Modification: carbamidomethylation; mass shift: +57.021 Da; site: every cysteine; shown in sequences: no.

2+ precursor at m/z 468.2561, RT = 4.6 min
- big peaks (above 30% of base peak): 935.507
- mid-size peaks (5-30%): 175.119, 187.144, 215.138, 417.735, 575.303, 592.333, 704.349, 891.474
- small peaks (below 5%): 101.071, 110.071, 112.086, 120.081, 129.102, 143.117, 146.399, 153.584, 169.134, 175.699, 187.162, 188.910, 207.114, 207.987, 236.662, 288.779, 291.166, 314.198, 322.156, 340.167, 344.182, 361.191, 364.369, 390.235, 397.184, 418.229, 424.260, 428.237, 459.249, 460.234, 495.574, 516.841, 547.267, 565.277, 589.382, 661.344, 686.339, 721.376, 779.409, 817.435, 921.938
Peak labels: {"175.12": "y1", "592.33": "y4", "721.38": "y5", "361.19": "y5 2+", "417.74": "y6 2+", "215.14": "b2", "344.18": "b3", "314.20": "y2-NH3", "428.24": "y3-NH3", "575.30": "y4-NH3", "704.35": "y5-NH3", "817.44": "y6-NH3", "187.14": "a2", "459.25": "parent-H2O 2+", "935.51": "parent", "112.09": "Imm-R-NH3", "120.08": "Imm-F"}
Best candidate: TLEFNRR [0.95]
Molecular formula: C40H66N14O12
Mass error: -0.9 ppm
Explained intensity: 74%
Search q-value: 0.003
Stretches of unproven order: F4-R6

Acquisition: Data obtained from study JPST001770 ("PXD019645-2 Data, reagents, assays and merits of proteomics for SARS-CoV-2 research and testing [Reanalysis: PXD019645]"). The peptides result from digestion with trypsin. MS used: Orbitrap Fusion Lumos.